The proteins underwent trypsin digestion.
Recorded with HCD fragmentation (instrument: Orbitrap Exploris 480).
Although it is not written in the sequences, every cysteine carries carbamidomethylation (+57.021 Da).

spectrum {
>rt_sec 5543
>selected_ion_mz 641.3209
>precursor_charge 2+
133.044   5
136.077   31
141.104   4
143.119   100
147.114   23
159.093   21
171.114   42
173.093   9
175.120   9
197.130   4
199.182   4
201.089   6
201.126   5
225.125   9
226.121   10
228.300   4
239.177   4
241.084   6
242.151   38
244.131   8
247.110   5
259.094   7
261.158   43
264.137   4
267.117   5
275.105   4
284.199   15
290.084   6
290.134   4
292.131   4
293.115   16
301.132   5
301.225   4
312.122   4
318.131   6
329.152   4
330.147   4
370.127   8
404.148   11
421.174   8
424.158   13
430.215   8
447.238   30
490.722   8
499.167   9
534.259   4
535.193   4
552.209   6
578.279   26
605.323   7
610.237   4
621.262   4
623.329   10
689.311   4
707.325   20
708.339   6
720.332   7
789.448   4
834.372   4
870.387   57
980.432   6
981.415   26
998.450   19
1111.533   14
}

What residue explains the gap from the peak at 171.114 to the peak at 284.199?
The gap amounts to 113.085; the matching residue is leucine or isoleucine (L/I) at residue mass 113.084.

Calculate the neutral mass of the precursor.
The calculation (m/z − 1.00728) × 2 returns 1280.627 Da.

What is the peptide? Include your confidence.
GILQYEMWNK (confident, 99%)

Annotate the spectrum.
immonium Y (136.077), a2 (143.119), y1 (147.114), immonium W (159.093), b2 (171.114), internal LQ (242.151), y2-NH3 (244.131), y2 (261.158), internal QY-CO (264.137), internal YE-H2O (275.105), b3 (284.199), internal MW-CO (290.134), internal QY (292.131), internal YE (293.115), internal WN (301.132), internal MW (318.131), internal QYE (421.174), internal YEM (424.158), y3-NH3 (430.215), y3 (447.238), y7-H2O 2+ (490.722), internal LQYE (534.259), y4 (578.279), internal YEMW (610.237), y5-H2O (689.311), y5 (707.325), y6 (870.387), y7-H2O (980.432), y7-NH3 (981.415), y7 (998.450), y8 (1111.533)